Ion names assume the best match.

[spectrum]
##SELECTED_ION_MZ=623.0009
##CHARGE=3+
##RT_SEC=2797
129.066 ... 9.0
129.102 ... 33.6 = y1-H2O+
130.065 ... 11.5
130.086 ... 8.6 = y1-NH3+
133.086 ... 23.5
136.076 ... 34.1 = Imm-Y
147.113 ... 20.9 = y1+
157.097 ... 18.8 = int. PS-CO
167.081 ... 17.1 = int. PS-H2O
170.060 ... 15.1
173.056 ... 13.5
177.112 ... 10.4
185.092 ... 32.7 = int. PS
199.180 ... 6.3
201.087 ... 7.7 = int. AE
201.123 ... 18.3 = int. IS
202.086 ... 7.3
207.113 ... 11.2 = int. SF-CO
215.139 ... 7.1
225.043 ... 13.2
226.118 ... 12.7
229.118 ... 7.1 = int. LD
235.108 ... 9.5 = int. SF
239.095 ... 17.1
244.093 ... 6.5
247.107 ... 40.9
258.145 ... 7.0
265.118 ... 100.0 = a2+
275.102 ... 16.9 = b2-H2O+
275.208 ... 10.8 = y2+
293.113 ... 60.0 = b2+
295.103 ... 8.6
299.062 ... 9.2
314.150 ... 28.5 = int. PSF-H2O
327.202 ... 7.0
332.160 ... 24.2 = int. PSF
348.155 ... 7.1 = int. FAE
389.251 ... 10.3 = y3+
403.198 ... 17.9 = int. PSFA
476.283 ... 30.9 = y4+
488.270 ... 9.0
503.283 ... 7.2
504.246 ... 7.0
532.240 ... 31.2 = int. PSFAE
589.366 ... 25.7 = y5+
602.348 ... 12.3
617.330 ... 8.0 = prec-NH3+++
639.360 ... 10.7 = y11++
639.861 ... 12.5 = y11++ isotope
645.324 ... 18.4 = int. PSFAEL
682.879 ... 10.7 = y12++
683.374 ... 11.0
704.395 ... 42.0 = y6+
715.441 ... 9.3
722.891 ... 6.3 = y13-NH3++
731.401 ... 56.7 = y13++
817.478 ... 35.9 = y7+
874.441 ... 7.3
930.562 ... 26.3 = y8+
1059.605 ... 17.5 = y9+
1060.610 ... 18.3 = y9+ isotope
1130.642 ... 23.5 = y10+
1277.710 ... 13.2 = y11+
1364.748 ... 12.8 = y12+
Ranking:
1) EYIPSFAELLDISNKK	confident
Mods: none; Molecular formula: C86H135N19O27; Calculated monoisotopic mass: 1865.9775 Da; Mass error: +1.8 ppm; Intensity explained: 76%; Bond coverage: 14 of 15; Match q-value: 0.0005; Stretches of unproven order: E1-Y2

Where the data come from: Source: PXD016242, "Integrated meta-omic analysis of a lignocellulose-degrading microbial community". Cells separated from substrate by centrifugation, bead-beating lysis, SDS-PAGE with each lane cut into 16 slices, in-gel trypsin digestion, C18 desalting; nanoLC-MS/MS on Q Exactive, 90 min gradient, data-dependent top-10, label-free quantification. Experimental condition: organism: SEM1b microbial consortium (Ruminiclostridium thermocellum, Coprothermobacter proteolyticus, Methanothermobacter thermautotrophicus and others); material: cells from culture; medium: spruce cellulose medium; time: 13 h. Digestion protease: trypsin. Instrument = Q Exactive; fragmentation = HCD.